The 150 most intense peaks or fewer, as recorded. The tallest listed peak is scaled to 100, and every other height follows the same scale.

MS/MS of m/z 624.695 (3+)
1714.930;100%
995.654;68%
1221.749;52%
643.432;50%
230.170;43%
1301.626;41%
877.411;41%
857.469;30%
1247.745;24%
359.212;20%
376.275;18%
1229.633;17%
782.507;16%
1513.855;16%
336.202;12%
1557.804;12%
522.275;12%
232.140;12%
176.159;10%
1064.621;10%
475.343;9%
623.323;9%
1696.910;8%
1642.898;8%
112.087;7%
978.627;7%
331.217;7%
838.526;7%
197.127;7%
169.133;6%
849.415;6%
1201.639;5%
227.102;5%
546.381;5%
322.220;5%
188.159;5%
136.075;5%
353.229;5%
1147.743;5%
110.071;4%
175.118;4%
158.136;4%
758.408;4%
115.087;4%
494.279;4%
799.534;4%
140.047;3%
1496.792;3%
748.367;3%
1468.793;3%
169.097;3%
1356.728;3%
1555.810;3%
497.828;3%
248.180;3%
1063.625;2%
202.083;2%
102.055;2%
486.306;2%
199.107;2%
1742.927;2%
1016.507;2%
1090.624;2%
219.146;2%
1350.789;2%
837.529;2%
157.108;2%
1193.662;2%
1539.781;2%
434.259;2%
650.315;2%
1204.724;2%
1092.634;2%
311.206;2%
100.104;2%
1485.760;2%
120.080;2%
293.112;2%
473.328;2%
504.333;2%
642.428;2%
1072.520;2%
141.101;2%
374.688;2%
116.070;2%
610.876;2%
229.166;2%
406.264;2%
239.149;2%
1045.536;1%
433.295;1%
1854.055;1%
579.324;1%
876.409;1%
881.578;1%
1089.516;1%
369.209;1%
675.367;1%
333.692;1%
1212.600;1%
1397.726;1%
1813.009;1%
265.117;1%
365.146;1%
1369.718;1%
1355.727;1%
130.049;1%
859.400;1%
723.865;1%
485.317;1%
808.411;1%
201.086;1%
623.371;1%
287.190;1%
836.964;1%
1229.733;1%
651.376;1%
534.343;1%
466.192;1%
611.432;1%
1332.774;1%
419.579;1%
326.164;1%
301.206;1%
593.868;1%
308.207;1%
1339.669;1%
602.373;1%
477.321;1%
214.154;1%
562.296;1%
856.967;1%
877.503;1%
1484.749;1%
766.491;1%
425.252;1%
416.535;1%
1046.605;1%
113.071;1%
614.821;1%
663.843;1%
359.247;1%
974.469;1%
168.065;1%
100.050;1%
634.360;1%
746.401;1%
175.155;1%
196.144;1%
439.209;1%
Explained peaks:
- y1+, 376.275
- y2+, 475.343
- y3+, 546.381
- y4+, 643.432
- y4++, 322.220
- y5+, 799.534
- y7+, 995.654
- y9+, 1221.749
- y10+, 1350.789
- y11+, 1513.855
- b1+, 359.212
- b2+, 522.275
- b4+, 748.367
- b5+, 877.411
- b6+, 974.469
- b8+, 1229.633
- b9++, 663.843
- b10+, 1397.726
- b11+, 1496.792
- y1-NH3+, 359.247
- y5-NH3+, 782.507
- y6-NH3+, 881.578
- y7-NH3+, 978.627
- y9-NH3+, 1204.724
- y9-H2O++, 602.373
- y10-H2O+, 1332.774
- b5-H2O+, 859.400
- b8-NH3+, 1212.600
- a1+, 331.217
- a2+, 494.279
- a5+, 849.415
- a8+, 1201.639
- a11+, 1468.793
- PA-CO internal, 141.101
- PA internal, 169.097
- PV-CO internal, 169.133
- PV internal, 197.127
- EP-CO internal, 199.107
- EP internal, 227.102
- YE-CO internal, 265.117
- YE internal, 293.112
- PVR internal, 353.229
- PEPVR internal, 579.324
- Imm-E, 102.055
- Imm-R-NH3, 112.087
- Imm-Y, 136.075
- intact tag, 230.170
Proposed peptide: (tmt)-EYEPEPVRPAVK(tmt)
ID confidence: confident
Next best: none in contention
Modified residues: a TMT 6/10/11-plex tag on the N-terminus and a TMT 6/10/11-plex tag on K12
Chemical formula: C80[13C]8H140N18[15N]2O24
Cleavages seen: 11 of 11
From protein: Dihydropyrimidine dehydrogenase [NADP(+)] (NEMVEDRAFT_v1g190441, A7SJG5)
Location: 903-914
Species: Nematostella vectensis
Observed mass: 1871.063 Da
Order not shown by the fragments: none

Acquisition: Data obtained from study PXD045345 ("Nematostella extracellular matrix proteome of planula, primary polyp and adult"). Biological source: Nematostella vectensis. Recorded for this sample: material: decellularized mesoglea (extracellular matrix). Protein digestion was performed with trypsin. For these measurements the instrument was Q Exactive.